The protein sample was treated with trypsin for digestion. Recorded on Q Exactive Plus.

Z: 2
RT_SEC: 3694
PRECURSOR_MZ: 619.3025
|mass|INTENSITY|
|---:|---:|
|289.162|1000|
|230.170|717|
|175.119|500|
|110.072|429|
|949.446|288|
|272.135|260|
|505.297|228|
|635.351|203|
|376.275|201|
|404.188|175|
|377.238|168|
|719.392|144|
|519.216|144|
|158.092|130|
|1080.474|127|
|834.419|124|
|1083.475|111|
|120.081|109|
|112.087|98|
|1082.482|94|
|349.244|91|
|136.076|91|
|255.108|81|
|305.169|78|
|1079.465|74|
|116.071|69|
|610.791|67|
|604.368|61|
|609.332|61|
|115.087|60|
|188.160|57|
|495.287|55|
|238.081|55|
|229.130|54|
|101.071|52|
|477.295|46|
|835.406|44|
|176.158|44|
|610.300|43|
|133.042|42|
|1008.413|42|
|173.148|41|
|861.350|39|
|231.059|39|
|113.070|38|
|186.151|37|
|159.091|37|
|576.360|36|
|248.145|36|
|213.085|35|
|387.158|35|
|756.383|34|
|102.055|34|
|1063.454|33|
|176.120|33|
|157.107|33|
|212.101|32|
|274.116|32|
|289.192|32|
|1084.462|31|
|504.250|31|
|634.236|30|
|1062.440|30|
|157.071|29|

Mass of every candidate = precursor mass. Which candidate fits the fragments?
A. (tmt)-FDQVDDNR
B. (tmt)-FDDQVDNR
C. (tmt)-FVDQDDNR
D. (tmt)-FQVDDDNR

(tmt)-FQVDDDNR, candidate D. Compare the matched b and y ions: 8 for A, 6 for B, 8 for C and 10 for D.

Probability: 99%
What each peak is:
175.119	y1
289.162	y2
404.188	y3
519.216	y4
377.238	b1
505.297	b2
604.368	b3
719.392	b4
834.419	b5
949.446	b6
157.107	y1-H2O
158.092	y1-NH3
272.135	y2-NH3
387.158	y3-NH3
349.244	a1
610.300	prec-H2O++
610.791	prec-NH3++
101.071	immonium Q
112.087	immonium R-NH3
120.081	immonium F
230.170	intact tag